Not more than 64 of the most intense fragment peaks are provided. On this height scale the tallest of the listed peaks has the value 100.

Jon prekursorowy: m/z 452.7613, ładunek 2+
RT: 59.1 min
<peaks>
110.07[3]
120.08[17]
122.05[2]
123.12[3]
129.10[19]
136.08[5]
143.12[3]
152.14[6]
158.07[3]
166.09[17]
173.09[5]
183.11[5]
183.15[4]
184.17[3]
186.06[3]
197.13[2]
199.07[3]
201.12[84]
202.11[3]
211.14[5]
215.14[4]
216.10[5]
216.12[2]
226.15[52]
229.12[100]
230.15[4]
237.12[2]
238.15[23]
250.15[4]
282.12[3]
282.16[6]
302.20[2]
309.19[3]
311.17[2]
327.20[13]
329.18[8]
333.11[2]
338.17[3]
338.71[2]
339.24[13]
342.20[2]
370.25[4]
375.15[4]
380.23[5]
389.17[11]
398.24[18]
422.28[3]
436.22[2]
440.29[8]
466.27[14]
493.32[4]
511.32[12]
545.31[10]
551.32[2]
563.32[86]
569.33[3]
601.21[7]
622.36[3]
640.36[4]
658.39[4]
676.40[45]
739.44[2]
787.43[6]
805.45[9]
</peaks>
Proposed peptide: VELPKTAF
Confidence: 0.99
Error: +1.6 ppm
Bonds covered: 7 of 7
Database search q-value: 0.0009
Measured neutral mass: 903.508 Da
Order taken from the database: none
Matched peaks:
- b2, 229.12
- y5, 563.32
- a2, 201.12
- internal PK, 226.15
- y6, 676.40
- internal PKTA, 398.24
- imm(F), 120.08
- y1, 166.09
- y4, 466.27
- internal PKT, 327.20
- internal LPK, 339.24
- y5-H2O, 545.31
- y7, 805.45
- internal LPKT, 440.29
- y7-H2O, 787.43
- y5^2, 282.16
- internal LP, 211.14
- internal TA, 173.09
- internal LP-CO, 183.15
- y6-H2O, 658.39
- internal KT, 230.15
- internal PKT-H2O, 309.19
- y3, 338.17
- y2, 237.12
- b3, 342.20
- y6^2, 338.71
- b7, 739.44

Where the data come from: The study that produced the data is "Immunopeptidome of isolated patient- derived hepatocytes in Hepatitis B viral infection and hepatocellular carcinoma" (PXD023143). Derived from Homo sapiens. Conditions of this sample: extract: HLA-I bound peptides (immunoprecipitation). Digestion protocol: none (no protease). MS/MS on Orbitrap Fusion Lumos, fragmentation by HCD.